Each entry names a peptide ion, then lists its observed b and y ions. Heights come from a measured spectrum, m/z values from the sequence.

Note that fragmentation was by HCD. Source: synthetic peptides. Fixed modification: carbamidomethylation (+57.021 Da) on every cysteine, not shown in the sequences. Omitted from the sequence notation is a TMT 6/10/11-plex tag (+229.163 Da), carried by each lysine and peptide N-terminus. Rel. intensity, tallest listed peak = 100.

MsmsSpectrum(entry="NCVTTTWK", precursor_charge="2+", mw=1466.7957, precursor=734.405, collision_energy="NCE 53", msms={344.213: (100, "b1"), 376.276: (28, "y1"), 504.244: (61, "b2"), 562.355: (8, "y2"), 603.312: (14, "b3"), 663.403: (2, "y3"), 704.360: (7, "b4"), 805.408: (2, "b5")})

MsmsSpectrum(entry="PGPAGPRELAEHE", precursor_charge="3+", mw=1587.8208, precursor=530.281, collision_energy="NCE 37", msms={148.060: (3, "y1"), 285.119: (15, "y2"), 384.244: (5, "b2"), 414.162: (1, "y3"), 431.758: (2, "b7^2+"), 485.199: (1, "y4"), 496.280: (4, "b8^2+"), 552.334: (4, "b4"), 552.822: (9, "b9^2+"), 588.340: (23, "b10^2+"), 603.299: (1, "y11^2+"), 609.356: (4, "b5"), 652.862: (100, "b11^2+"), 721.391: (2, "b12^2+")})

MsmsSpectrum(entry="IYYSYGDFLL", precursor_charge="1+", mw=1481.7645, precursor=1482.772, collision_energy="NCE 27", msms={343.254: (32, "b1"), 506.318: (38, "b2"), 669.381: (51, "b3"), 727.366: (10, "y6"), 756.413: (59, "b4"), 919.476: (44, "b5"), 976.498: (23, "b6"), 1091.525: (100, "b7"), 1238.593: (68, "b8"), 1351.677: (82, "b9")})

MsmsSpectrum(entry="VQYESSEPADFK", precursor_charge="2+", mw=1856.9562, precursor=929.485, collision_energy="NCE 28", msms={329.239: (34, "b1"), 376.276: (17, "y1"), 457.297: (27, "b2"), 523.344: (100, "y2"), 620.361: (13, "b3"), 638.371: (7, "y3"), 749.403: (21, "b4"), 806.461: (57, "y5"), 836.435: (12, "b5"), 923.467: (9, "b6"), 935.504: (7, "y6"), 1022.536: (8, "y7"), 1052.510: (42, "b7"), 1109.568: (21, "y8"), 1220.600: (6, "b9"), 1238.610: (12, "y9"), 1335.627: (59, "b10"), 1401.674: (11, "y10"), 1482.695: (7, "b11"), 1529.732: (12, "y11")})

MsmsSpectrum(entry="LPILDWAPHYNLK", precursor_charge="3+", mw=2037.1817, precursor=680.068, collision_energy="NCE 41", msms={343.254: (65, "b1"), 376.276: (39, "y1"), 440.307: (6, "b2"), 452.266: (24, "y5^2+"), 489.360: (24, "y2"), 500.793: (11, "y6^2+"), 536.311: (1, "y7^2+"), 553.391: (32, "b3"), 603.403: (54, "y3"), 636.869: (1, "b9^2+"), 666.475: (14, "b4"), 766.466: (71, "y4"), 775.422: (1, "b11^2+"), 781.502: (100, "b5"), 903.525: (15, "y5"), 967.581: (15, "b6"), 1000.578: (19, "y6"), 1038.619: (19, "b7"), 1071.615: (3, "y7")})

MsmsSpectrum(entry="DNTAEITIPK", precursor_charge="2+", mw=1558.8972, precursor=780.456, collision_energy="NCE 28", msms={345.197: (7, "b1"), 376.276: (5, "y1"), 459.240: (7, "b2"), 473.328: (100, "y2"), 560.288: (7, "b3"), 586.413: (9, "y3"), 631.325: (9, "b4"), 687.460: (18, "y4"), 760.367: (23, "b5"), 800.544: (12, "y5"), 873.452: (20, "b6"), 929.587: (6, "y6"), 974.499: (21, "b7"), 1000.624: (6, "y7"), 1087.583: (39, "b8"), 1101.672: (3, "y8"), 1215.715: (4, "y9")})

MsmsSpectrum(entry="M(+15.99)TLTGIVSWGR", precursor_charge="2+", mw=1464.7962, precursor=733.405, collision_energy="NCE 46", msms={175.119: (100, "y1"), 232.140: (31, "y2"), 377.206: (13, "b1"), 418.220: (32, "y3"), 478.253: (11, "b2"), 505.252: (31, "y4"), 591.337: (5, "b3"), 604.320: (18, "y5"), 692.385: (7, "b4"), 717.404: (7, "y6"), 749.406: (18, "b5"), 774.426: (43, "y7"), 862.491: (4, "b6"), 875.473: (18, "y8"), 988.557: (90, "y9"), 1089.605: (23, "y10")})

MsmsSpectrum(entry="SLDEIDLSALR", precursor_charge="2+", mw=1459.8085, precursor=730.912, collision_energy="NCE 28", msms={175.119: (25, "y1"), 545.313: (50, "b3"), 559.356: (100, "y5"), 902.467: (75, "b6"), 916.510: (25, "y8")})

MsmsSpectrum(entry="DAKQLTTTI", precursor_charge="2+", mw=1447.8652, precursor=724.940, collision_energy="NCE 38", msms={132.102: (3, "y1"), 233.150: (16, "y2"), 345.197: (36, "b1"), 416.234: (10, "b2"), 451.279: (68, "b4^2+"), 507.821: (94, "b5^2+"), 558.345: (100, "b6^2+"), 608.869: (73, "b7^2+"), 659.393: (47, "b8^2+"), 773.492: (5, "b3"), 901.551: (14, "b4"), 1014.635: (11, "b5"), 1033.646: (5, "y7"), 1104.683: (13, "y8"), 1115.682: (6, "b6")})